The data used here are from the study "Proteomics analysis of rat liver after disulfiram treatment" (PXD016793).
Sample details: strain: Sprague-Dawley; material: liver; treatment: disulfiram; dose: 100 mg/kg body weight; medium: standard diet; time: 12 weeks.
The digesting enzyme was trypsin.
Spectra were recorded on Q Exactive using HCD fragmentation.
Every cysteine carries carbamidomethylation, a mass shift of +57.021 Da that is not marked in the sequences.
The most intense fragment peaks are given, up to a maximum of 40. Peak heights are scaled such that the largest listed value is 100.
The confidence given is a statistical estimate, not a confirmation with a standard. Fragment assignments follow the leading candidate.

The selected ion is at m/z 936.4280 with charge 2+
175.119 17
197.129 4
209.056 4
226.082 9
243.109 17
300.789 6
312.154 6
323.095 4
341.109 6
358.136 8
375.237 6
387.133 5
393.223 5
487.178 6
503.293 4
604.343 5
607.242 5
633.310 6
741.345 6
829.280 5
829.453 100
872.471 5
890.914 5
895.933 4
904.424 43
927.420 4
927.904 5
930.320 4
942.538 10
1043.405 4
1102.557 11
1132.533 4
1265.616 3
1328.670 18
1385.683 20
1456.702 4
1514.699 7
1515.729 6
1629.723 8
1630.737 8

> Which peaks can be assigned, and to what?
- 175.12: y1+
- 375.24: y3+
- 503.29: y4+
- 604.34: y5+
- 829.45: y7+
- 942.54: y8+
- 1102.56: y9+
- 1328.67: y11+
- 1385.68: y12+
- 1514.70: y13+
- 1629.72: y14+
- 243.11: b2+
- 358.14: b3+
- 487.18: b4+
- 930.32: b8+
- 1043.41: b9+
- 226.08: b2-NH3+
- 341.11: b3-NH3+
- 927.42: precursor-H2O++
- 927.90: precursor-NH3++
- 387.13: PEC internal
- 1630.74: y14+ isotope

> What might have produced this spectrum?
NQDEGPECIPQTQTVR
Confidence: confident, 99%

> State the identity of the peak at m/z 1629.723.
m/z 1629.723 is labelled y14+, which refers to the last 14 residues (DEGPECIPQTQTVR), charge 1+.

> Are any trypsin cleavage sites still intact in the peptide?
Missed sites: 0.

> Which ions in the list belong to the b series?
b2, b3, b4, b8 and b9.

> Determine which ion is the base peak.
m/z 829.453 is due to y7+, that is, the last 7 residues (PQTQTVR), charge 1+.